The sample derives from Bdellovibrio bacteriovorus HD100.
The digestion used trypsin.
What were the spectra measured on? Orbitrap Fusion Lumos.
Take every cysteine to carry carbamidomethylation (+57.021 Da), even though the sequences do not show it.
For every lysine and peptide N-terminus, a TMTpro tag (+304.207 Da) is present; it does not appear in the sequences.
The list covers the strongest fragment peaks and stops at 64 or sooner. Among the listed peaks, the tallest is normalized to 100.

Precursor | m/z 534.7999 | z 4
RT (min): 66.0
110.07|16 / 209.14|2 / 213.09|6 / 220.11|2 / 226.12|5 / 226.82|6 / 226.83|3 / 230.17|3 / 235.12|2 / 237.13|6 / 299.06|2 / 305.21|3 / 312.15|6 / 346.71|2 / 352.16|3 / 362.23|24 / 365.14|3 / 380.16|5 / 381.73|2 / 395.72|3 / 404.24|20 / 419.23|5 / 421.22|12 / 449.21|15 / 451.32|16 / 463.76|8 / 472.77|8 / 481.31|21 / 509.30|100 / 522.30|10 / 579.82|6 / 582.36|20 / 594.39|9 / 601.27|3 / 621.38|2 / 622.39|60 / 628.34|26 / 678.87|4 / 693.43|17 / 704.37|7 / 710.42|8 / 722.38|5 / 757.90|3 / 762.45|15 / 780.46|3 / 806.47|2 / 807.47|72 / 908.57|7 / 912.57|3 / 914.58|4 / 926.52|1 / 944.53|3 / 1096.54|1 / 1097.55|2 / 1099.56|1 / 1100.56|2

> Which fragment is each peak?
y1 +K	451.32
y2 +M	582.36
y3 +Q	710.42
y4 +P	807.47
y4^2	404.24
y5 +H	944.53
y5^2	472.77
y6^2 +V	522.30
y7^2 +D	579.82
y8^2 +P	628.34
y8^3	419.23
y9^2 +T	678.87
y10^2 +S	722.38
y11^2 +A	757.90
b1 +G	362.23
b2 +F	509.30
b3 +L	622.39
b4 +A	693.43
b5 +S	780.46
y4-NH3^2	395.72
b5-H2O	762.45
a2	481.31
a3	594.39
internal VH-CO	209.14
internal PD	213.09
internal PQ	226.12
internal HP	235.12
internal VH	237.13
internal PDV	312.15
internal DVH	352.16
internal PDVH	449.21
immonium H	110.07
whole tag	305.21

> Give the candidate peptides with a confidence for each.
GFLASTPDVHPQMK
P(correct): 0.99